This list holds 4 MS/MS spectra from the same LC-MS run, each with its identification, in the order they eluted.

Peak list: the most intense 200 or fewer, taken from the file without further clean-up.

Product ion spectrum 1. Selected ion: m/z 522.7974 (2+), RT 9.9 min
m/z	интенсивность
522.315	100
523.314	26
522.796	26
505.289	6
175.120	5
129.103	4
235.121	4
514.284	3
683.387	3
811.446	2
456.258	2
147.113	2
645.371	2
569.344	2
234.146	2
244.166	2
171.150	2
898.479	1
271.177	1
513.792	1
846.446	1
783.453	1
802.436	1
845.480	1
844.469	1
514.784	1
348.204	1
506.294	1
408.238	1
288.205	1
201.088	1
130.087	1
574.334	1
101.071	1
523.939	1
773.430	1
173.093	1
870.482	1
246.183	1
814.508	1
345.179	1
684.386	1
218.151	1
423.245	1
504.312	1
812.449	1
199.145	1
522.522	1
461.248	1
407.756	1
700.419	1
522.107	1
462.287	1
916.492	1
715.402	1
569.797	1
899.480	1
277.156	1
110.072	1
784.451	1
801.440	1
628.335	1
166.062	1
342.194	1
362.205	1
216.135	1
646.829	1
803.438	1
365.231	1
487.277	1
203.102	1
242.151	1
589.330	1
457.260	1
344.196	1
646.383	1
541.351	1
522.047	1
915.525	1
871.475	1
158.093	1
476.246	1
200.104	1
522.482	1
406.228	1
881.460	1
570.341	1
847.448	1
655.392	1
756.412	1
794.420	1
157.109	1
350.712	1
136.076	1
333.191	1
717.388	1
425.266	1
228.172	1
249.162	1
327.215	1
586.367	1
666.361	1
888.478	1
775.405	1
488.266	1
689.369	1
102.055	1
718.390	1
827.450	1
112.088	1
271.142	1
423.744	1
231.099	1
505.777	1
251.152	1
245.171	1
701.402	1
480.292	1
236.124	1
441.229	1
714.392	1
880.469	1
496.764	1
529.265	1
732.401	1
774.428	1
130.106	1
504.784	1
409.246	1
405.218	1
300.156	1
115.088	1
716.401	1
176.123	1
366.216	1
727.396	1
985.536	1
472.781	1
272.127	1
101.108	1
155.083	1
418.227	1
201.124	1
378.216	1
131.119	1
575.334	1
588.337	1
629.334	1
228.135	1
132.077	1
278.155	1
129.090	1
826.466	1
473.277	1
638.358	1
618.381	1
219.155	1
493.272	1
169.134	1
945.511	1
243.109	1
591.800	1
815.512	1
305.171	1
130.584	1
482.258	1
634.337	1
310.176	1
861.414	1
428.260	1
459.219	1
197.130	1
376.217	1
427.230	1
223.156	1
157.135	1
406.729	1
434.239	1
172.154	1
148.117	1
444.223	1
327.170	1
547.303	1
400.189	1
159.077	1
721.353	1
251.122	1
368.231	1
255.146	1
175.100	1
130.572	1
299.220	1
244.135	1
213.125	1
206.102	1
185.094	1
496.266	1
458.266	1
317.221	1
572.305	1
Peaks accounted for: y1 (147.113), y2 (234.146), y3 (362.205), y4 (476.246), y5 (589.330), y8 (888.478), b3 (327.215), b4 (456.258), b5 (569.344), b6 (683.387), b6^2+ (342.194), b7 (811.446), b7^2+ (406.228), b8 (898.479), y1-H2O (129.103), y1-NH3 (130.087), y2-H2O (216.135), y3-H2O (344.196), y3-NH3 (345.179), y4-NH3 (459.219), y5-NH3 (572.305), b6-NH3 (666.361), b6-H2O^2+ (333.191), b7-NH3 (794.420), b8-H2O (880.469), b8-NH3 (881.460), b8-NH3^2+ (441.229), a3 (299.220), a4 (428.260), a5 (541.351), a6 (655.392), a7 (783.453), a8 (870.482), parent-H2O^2+ (513.792), parent-NH3^2+ (514.284), parent^2+ (522.796), int(GIE) (300.156), Imm-Q (101.071), Imm-K (101.108), Imm-E (102.055), Imm-R-NH3 (112.088), y1-H2O isotope (130.106), y1 isotope (148.117), b7^2+ isotope (406.729), b4 isotope (457.260), b4 2nd isotope (458.266), parent-NH3^2+ isotope (514.784), b6 isotope (684.386), a7 isotope (784.451), b7 isotope (812.449), b8 isotope (899.480)
Proposed sequence: RGIELNQSK (0.99)
Mods: none; Protein: Tungsten containing formylmethanofuran dehydrogenase, subunit F (fwdF, Q6LXV1); Order taken from the database: G2-I3
Looks chimeric with: AEAQALQASR [z=2] - y1 (175.120), b2 (201.088), b3 (272.127), y4 (461.248), y5 (574.334), y6 (645.371), y7 (773.430), y8 (844.469)

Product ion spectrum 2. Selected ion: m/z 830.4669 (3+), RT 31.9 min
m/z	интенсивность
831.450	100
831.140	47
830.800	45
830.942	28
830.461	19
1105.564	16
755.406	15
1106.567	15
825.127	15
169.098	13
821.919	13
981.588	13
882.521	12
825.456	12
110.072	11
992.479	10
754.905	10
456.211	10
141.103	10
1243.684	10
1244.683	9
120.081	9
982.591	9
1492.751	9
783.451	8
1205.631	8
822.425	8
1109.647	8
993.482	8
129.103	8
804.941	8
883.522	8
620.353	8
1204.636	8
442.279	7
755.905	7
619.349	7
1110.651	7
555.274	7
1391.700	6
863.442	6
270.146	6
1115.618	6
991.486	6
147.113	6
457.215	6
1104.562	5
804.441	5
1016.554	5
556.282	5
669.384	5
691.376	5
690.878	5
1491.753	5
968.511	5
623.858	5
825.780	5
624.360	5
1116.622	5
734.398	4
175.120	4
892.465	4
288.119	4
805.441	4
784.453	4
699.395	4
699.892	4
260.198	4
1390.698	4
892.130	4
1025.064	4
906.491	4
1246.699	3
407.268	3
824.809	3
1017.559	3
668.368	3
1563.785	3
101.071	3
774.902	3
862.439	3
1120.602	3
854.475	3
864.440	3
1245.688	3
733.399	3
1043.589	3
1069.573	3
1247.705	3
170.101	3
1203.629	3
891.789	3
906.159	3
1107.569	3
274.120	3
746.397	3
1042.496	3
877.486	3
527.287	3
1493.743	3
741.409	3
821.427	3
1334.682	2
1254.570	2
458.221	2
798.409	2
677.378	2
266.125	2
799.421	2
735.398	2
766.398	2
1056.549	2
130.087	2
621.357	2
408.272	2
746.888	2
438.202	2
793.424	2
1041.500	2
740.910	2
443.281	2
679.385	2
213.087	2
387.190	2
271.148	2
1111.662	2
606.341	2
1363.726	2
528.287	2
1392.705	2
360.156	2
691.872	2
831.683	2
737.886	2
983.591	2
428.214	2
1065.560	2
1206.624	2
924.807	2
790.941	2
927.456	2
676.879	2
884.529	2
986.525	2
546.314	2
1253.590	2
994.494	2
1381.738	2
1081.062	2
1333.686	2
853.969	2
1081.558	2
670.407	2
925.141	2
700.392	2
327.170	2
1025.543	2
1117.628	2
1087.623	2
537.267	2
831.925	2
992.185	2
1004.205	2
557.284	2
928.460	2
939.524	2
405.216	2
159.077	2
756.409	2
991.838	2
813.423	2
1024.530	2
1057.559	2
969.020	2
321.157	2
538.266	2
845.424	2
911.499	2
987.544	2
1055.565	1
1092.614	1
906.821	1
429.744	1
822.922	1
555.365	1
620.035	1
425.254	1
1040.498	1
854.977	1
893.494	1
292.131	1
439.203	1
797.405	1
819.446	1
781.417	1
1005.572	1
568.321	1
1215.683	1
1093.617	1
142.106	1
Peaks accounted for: y1 (175.120), y4 (442.279), y5 (555.365), y7 (783.451), y8 (882.521), y9 (981.588), y10 (1109.647), y11 (1246.699), y11^2+ (623.858), b3 (292.131), b4 (405.216), b10 (1016.554), b11 (1115.618), b12 (1243.684), b13^2+ (690.878), b14^2+ (754.905), b15^2+ (804.441), b16^2+ (853.969), y4-NH3 (425.254), y10-NH3 (1092.614), b3-H2O (274.120), b13-NH3 (1363.726), b14-NH3^2+ (746.397), a11 (1087.623), a12 (1215.683), parent^3+ (830.461), Imm-Q (101.071), Imm-H (110.072), Imm-F (120.081), y4 isotope (443.281), y11^2+ isotope (624.360), b13^2+ isotope (691.376), b13^2+ 2nd isotope (691.872), b14^2+ isotope (755.406), b14^2+ 2nd isotope (755.905), b14^2+ 3rd isotope (756.409), y7 isotope (784.453), b15^2+ isotope (804.941), b15^2+ 2nd isotope (805.441), parent^3+ isotope (830.800), parent^3+ 2nd isotope (831.140), b16^2+ isotope (854.475), b16^2+ 2nd isotope (854.977), y8 isotope (883.522), y8 2nd isotope (884.529), y9 isotope (982.591), y9 2nd isotope (983.591), b10 isotope (1017.559), y10-NH3 isotope (1093.617), y10 isotope (1110.651), y10 2nd isotope (1111.662), b11 isotope (1116.622), b11 2nd isotope (1117.628), b12 isotope (1244.683), b12 2nd isotope (1245.688), y11 isotope (1247.705)
Proposed sequence: GSFLIDRAGVVQHQVVNNLPLGR (0.90)
Mods: none; Protein: Thioredoxin peroxidase (DVU_2247, Q729V1); Order taken from the database: G1-F3, I5-V10, P20-G22

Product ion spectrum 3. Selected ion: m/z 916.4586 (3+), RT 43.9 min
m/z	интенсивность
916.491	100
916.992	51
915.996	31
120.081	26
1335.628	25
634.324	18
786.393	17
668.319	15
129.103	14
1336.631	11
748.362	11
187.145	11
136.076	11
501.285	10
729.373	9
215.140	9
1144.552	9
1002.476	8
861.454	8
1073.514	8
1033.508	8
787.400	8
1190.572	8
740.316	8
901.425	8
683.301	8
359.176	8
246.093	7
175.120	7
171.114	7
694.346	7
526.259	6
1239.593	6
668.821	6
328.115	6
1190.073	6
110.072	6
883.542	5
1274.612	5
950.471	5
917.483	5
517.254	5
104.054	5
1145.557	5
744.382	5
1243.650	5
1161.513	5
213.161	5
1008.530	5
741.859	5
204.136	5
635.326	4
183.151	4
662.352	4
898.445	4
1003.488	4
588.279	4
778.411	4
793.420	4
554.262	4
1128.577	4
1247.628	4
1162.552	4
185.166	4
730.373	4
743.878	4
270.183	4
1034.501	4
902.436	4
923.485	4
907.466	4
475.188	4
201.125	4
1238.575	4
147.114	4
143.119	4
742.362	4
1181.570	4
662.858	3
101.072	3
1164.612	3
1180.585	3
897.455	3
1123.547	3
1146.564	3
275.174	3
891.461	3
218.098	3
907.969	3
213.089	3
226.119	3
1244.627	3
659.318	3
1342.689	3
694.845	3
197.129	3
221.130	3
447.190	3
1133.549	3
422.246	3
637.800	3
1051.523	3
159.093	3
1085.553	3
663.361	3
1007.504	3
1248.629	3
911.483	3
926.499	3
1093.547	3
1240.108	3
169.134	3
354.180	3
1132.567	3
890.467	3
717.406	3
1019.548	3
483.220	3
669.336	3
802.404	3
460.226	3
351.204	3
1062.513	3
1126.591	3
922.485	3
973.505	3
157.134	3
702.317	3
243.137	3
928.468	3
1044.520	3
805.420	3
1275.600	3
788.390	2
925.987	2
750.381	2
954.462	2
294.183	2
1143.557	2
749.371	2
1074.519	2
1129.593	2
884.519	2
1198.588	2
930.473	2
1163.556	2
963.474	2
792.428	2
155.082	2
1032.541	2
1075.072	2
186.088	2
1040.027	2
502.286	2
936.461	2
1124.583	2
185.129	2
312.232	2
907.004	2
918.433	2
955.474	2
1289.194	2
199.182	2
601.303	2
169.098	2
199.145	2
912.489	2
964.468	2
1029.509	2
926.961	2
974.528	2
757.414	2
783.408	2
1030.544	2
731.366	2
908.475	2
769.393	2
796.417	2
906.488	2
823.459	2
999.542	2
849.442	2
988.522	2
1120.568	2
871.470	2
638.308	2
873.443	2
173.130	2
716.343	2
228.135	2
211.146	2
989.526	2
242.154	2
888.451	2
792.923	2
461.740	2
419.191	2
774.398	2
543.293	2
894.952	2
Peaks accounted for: y1 (147.114), y2 (204.136), y3 (275.174), y4 (422.246), y6 (634.324), y7 (748.362), y8 (861.454), y9 (1008.530), y10 (1123.547), y11 (1238.575), y12 (1335.628), y12^2+ (668.319), y13^2+ (741.859), y16^2+ (897.455), b2 (215.140), b10 (954.462), b11 (1051.523), b12 (1164.612), y1-H2O (129.103), y12-H2O^2+ (659.318), y16-H2O^2+ (888.451), b2-H2O (197.129), b3-H2O (294.183), b8-H2O (750.381), b10-H2O (936.461), b11-H2O (1033.508), b13-H2O (1247.628), a2 (187.145), int(PAG) (226.119), int(PDD) (328.115), int(PAGQ) (354.180), int(FPDD) (475.188), int(PAGQE) (483.220), int(PAGQEA) (554.262), int(PDDFLN) (702.317), Imm-Q (101.072), Imm-F (120.081), y6 isotope (635.326), y12^2+ isotope (668.821), y13^2+ isotope (742.362), y7 isotope (749.371), b10 isotope (955.474), b13-H2O isotope (1248.629), y12 isotope (1336.631)
Proposed sequence: TIPAGQEAEGPITFPDDFLNPDFAGK (0.90)
Mods: none; Protein: Trigger factor (tig, Q72CE9); Order taken from the database: T1-I2, P3-G10, P21-D22

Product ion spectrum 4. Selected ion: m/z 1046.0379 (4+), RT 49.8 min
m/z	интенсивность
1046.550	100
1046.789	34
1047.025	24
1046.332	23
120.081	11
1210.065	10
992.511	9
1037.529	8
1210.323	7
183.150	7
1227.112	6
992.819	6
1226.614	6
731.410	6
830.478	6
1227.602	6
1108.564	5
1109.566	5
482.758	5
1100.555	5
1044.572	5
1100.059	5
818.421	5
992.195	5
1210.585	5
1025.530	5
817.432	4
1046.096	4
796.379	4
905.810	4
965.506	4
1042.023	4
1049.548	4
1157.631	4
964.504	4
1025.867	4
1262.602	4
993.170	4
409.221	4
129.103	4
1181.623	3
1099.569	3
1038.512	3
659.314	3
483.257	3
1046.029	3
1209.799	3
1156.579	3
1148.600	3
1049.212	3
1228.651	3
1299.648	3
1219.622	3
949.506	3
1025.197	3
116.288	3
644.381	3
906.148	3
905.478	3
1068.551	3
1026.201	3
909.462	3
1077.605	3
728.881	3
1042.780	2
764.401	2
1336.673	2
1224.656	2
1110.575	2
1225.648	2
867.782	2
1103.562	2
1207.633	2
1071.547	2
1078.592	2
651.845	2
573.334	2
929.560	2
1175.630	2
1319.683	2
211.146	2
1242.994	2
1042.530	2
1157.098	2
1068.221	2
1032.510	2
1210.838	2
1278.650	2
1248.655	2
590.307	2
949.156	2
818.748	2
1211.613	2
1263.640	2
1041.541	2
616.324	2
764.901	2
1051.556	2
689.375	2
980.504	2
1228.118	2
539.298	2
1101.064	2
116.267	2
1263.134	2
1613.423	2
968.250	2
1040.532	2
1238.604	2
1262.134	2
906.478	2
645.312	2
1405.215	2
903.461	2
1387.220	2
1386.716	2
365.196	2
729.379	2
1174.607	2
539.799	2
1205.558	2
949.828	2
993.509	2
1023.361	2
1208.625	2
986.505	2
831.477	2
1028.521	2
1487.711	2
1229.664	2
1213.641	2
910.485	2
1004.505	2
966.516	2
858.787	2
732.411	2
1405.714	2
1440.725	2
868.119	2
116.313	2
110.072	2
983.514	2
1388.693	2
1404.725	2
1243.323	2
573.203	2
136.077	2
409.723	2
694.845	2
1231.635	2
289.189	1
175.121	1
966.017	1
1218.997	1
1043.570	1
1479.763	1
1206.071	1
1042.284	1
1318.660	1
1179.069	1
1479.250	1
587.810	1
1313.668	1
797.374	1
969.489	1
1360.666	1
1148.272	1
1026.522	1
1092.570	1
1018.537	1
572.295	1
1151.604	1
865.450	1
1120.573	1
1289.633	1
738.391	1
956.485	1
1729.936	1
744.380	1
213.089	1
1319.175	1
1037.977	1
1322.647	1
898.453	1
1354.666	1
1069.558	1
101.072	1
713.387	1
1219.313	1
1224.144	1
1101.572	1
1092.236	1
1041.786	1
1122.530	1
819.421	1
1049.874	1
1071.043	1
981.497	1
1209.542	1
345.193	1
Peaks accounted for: y1 (175.121), y3 (409.221), y4 (572.295), y5 (659.314), y6 (796.379), y7 (909.462), y8 (980.504), y9 (1037.529), y10 (1108.564), y11 (1207.633), y12 (1336.673), y21^2+ (1226.614), y22^2+ (1262.134), y23^2+ (1318.660), y25^2+ (1404.725), b7 (903.461), b8 (1004.505), b9 (1103.562), b10 (1174.607), b10^2+ (587.810), b11 (1231.635), b11^2+ (616.324), b12^2+ (651.845), b17 (1729.936), b17^2+ (865.450), b23^2+ (1219.622), b24^3+ (867.782), b25^3+ (905.478), b26^3+ (949.156), b28^3+ (1025.197), y18-NH3^2+ (1032.510), b8-H2O (986.505), b11-H2O (1213.641), b14-H2O^2+ (728.881), b15-H2O^2+ (764.401), b27-NH3^2+ (1479.250), parent-H2O^4+ (1041.541), parent-NH3^4+ (1041.786), Imm-H (110.072), Imm-F (120.081), Imm-Y (136.077), b14-H2O^2+ isotope (729.379), b15-H2O^2+ isotope (764.901), b24^3+ isotope (868.119), b25^3+ isotope (905.810), b25^3+ 2nd isotope (906.148), b25^3+ 3rd isotope (906.478), b28^3+ isotope (1025.530), b28^3+ 2nd isotope (1025.867), b28^3+ 3rd isotope (1026.201), y10 isotope (1109.566), y10 2nd isotope (1110.575), y21^2+ isotope (1227.112), y25^2+ isotope (1405.215), y25^2+ 2nd isotope (1405.714), b27-NH3^2+ isotope (1479.763)
Proposed sequence: LLDRFEETVAGAATALAPHHISHYLMEVAGALHSYYAR (0.99)
Mods: none; Protein: Arginine--tRNA ligase (argS, Q72CN5); Order taken from the database: L1-E7, T14-A15, P18-H23, Y36-A37

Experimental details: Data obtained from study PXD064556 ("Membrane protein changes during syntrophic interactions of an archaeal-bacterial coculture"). The study covers Nitratidesulfovibrio vulgaris str. Hildenborough and Methanococcus maripaludis S2. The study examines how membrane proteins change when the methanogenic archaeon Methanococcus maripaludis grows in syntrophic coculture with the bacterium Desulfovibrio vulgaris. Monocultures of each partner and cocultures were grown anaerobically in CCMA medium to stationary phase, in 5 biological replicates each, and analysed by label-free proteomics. The sample: material: whole cells; medium: CCMA medium, anaerobic, 37 °C; time: stationary phase. Digestion enzyme: trypsin. Fragmentation by HCD; spectra measured on Orbitrap Exploris 480.